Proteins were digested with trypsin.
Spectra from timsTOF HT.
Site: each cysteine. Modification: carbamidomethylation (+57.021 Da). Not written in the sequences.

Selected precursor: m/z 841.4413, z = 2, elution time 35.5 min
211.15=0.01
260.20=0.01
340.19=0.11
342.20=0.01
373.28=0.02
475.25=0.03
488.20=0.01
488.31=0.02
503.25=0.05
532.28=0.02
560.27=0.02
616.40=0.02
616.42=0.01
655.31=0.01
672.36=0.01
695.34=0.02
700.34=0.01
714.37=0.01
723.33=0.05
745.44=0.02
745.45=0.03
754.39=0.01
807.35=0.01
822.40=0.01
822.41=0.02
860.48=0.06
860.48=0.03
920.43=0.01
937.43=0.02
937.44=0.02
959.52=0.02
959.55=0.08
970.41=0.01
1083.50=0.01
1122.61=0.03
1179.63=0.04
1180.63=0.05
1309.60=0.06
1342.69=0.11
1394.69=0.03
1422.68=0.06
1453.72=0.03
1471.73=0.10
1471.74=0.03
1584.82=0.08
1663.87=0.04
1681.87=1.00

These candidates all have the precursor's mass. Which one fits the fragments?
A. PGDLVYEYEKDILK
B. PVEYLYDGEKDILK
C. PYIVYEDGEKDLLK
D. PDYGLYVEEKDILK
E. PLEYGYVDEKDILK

Candidate E.

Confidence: high, 99%
Annotation: [(211.15, "b2"), (260.20, "y2"), (340.19, "b3"), (475.25, "a4"), (488.20, "int(DEKD)"), (488.31, "y4"), (503.25, "b4"), (560.27, "b5"), (616.40, "y5"), (695.34, "a6"), (723.33, "b6"), (745.45, "y6"), (822.40, "b7"), (860.48, "y7"), (937.43, "b8"), (959.55, "y8"), (1122.61, "y9"), (1179.63, "y10"), (1180.63, "y10 iso1"), (1309.60, "b11"), (1342.69, "y11"), (1394.69, "a12"), (1422.68, "b12"), (1453.72, "y12-18"), (1471.73, "y12"), (1584.82, "y13"), (1681.87, "parent")]